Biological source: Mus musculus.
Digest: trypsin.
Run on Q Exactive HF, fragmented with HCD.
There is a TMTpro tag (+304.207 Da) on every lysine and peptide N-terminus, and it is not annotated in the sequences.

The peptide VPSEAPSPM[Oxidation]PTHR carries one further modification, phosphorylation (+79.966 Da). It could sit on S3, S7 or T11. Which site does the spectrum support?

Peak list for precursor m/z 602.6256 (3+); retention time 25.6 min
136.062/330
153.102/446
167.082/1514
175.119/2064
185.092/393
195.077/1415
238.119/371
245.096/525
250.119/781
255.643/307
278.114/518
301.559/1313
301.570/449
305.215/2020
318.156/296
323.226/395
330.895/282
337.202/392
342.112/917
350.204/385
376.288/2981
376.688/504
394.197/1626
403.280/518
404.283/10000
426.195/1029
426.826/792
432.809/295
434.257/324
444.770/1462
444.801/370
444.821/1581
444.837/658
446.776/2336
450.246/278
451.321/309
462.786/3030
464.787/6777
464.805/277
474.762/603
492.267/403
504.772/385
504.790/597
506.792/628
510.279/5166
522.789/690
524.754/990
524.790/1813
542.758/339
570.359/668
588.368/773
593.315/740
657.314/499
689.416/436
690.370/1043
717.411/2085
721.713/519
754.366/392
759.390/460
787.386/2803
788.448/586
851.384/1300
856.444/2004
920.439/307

The modification must be on S7, not on S3, to fit b3 at 588.368, b4 at 717.411 and b5 at 788.448. The ions y4 at 510.279, y5 at 657.314 and y6 at 754.366 fit S7 and not T11. Modified at S7: VPSEAPS[Phospho]PM[Oxidation]PTHR.

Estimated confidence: 99%
Marked peaks:
ion	m/z
b1	404.28
y4	510.28
a1	376.29
b4	717.41
y1	175.12
intact tag	305.22
y6-CH4SO	690.37
b3	588.37
y5-CH4SO	593.32
b3-H2O	570.36
b5	788.45
y5	657.31
a4	689.42
y4-H2O	492.27
y6	754.37
y8-H3PO4	920.44
y4^2	255.64